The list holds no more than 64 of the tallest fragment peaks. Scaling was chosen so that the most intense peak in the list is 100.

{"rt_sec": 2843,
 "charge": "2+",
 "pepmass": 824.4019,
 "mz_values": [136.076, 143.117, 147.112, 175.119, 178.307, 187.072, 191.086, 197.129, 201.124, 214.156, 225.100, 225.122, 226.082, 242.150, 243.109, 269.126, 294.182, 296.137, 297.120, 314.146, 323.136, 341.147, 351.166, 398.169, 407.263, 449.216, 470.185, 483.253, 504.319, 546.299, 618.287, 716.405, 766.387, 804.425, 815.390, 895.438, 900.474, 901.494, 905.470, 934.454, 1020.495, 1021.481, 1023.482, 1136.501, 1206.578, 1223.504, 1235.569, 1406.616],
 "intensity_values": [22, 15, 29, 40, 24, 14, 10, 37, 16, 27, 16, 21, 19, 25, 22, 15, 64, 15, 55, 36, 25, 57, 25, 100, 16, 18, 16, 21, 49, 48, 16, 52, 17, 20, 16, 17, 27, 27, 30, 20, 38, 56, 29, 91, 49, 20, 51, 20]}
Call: QNAQWDTGENPIFK [highly likely]
Elemental formula: C73H106N20O24; Monoisotopic mass: 1646.7689 Da; Precursor mass error: +12.3 ppm; Observed mass: 1646.789 Da; Residues the ladder does not order: Q1-N2, G8-N10
Ion assignments: {"147.11": "y1+", "225.10": "b2-H2O+", "226.08": "b2-NH3+", "243.11": "b2+", "294.18": "y2+", "296.14": "b3-H2O+", "297.12": "b3-NH3+", "314.15": "b3+", "323.14": "internal ENP-H2O", "341.15": "internal ENP", "398.17": "internal GENP", "407.26": "y3+", "504.32": "y4+", "804.43": "y7+", "815.39": "precursor-H2O++", "905.47": "y8+", "1020.50": "y9+", "1206.58": "y10+", "1223.50": "b11-H2O+"}

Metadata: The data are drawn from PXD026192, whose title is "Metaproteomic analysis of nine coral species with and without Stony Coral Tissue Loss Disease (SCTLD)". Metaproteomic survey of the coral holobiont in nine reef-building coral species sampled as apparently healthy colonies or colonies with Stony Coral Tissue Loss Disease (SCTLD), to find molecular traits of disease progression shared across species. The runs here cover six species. The sample: organism: Colpophyllia natans; material: coral nubbin (tissue with skeleton). Proteins were cut into peptides with trypsin. The data come from Orbitrap Fusion Lumos.